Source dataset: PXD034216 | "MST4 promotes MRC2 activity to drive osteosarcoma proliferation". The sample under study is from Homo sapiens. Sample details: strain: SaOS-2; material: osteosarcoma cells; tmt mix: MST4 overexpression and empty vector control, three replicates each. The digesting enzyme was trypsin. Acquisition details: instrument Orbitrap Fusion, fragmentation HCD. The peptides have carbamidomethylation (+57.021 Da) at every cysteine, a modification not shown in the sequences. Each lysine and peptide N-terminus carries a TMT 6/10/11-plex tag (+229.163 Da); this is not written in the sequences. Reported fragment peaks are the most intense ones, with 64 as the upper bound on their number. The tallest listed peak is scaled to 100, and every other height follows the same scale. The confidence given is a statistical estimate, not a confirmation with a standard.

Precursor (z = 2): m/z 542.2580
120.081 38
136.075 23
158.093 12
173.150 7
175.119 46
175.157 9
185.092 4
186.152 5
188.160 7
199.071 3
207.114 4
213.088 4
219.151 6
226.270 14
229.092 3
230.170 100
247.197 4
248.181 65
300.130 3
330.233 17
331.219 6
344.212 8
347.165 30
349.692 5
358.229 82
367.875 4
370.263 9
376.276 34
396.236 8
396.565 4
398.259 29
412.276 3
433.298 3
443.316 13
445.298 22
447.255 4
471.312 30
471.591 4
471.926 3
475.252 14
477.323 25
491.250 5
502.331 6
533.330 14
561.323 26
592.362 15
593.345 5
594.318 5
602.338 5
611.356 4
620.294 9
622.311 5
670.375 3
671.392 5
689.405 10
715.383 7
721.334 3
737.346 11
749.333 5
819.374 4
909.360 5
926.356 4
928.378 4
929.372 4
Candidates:
  NMFDGDR (prob. 90%)
Modified residues: only the fixed ones | Elemental formula: C42[13C]4H71N12[15N]O15S | Error: -0.3 ppm | Share of listed intensity explained: 30% | Bonds covered: 4 of 6 | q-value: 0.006 | Organism: Homo sapiens | Order taken from the database: F3-D4, G5-D6
Peak assignments: 120.081 -> imm F, 158.093 -> y1-NH3, 175.119 -> y1, 230.170 -> tag ion, 344.212 -> b1, 347.165 -> y3, 447.255 -> a2, 475.252 -> b2, 737.346 -> b4